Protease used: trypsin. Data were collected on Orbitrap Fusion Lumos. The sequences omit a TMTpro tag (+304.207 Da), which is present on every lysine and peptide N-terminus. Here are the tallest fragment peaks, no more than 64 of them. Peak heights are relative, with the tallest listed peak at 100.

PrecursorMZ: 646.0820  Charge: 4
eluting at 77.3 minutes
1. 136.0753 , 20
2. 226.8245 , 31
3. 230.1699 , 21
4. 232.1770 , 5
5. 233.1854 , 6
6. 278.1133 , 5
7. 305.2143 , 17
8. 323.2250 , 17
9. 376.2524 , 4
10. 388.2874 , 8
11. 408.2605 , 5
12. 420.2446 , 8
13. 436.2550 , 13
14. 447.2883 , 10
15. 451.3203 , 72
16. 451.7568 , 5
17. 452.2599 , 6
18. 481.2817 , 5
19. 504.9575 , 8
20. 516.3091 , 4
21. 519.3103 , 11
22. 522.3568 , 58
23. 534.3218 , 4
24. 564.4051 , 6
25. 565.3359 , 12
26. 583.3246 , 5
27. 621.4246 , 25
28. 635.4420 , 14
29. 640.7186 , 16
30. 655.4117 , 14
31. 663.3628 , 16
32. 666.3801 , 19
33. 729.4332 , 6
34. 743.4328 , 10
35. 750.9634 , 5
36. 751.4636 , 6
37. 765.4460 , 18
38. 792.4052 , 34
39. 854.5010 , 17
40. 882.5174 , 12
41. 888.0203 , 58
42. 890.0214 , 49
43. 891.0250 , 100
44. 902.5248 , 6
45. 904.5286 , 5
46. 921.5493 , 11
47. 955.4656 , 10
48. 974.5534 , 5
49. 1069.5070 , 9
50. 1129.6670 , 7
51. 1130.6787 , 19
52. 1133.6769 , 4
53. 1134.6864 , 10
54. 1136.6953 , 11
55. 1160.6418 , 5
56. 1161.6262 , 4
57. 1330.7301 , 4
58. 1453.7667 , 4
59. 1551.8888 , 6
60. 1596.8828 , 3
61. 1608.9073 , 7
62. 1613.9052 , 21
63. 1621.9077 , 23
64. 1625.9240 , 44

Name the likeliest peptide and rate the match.
AASEEYNWDLNYGEIAK
Match probability: 99%

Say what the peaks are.
136.0753 immonium Y, 305.2143 whole tag, 376.2524 b1, 447.2883 b2, 451.3203 y1, 516.3091 b3-H2O, 522.3568 y2, 534.3218 b3, 635.4420 y3, 663.3628 b4, 792.4052 b5, 955.4656 b6, 1069.5070 b7

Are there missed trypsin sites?
No missed cleavages.

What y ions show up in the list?
y1, y2 and y3.